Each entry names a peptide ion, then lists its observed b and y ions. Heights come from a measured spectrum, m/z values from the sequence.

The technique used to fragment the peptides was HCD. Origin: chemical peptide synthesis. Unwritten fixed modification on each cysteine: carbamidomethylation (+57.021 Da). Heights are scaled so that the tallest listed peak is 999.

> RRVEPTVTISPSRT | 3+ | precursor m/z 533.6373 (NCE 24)
271.164 999 b4 2+
526.814 250 b9 2+
547.283 500 y5
570.330 250 b10 2+

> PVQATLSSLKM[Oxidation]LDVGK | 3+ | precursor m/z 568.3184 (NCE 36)
147.113 599 y1
197.128 729 b2
204.134 999 y2
303.203 929 y3
325.187 500 b3
396.224 300 b4
403.726 50 y7 2+
418.230 180 y4
497.272 140 b5
503.784 40 y9 2+
531.314 250 y5
547.300 150 y10 2+
654.366 150 y12 2+
678.349 280 y6
689.884 130 y13 2+
753.913 120 y14 2+
803.448 60 y15 2+
806.444 190 y7
919.528 120 y8
1006.560 170 y9
1093.592 330 y10
1206.676 110 y11

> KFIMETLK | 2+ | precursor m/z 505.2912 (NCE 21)
147.113 169 y1
260.197 39 y2
276.171 156 b2
361.245 91 y3
389.255 65 b3
441.244 26 y7 2+
490.287 39 y4
520.295 26 b4
621.328 182 y5
649.338 52 b5
734.412 506 y6
750.385 39 b6
863.470 130 b7
881.480 999 y7

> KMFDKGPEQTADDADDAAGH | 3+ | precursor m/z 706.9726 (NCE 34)
156.077 999 y1
213.098 619 y2
260.143 80 b2
284.135 280 y3
355.172 240 y4
407.211 50 b3
467.229 40 b8 2+
470.199 150 y5
522.238 150 b4
531.258 40 b9 2+
581.782 20 b10 2+
585.226 140 y6
617.300 20 b11 2+
650.333 70 b5
656.263 160 y7
674.814 50 b12 2+
732.327 40 b13 2+
735.292 10 y15 2+
771.290 160 y8
799.340 60 y16 2+
825.359 20 b15 2+
856.853 40 y17 2+
882.873 40 b16 2+
886.317 270 y9
930.388 120 y18 2+
933.450 80 b8
957.354 160 y10
995.908 60 y19 2+
1058.402 130 y11
1061.508 40 b9
1412.556 20 y14
1469.578 20 y15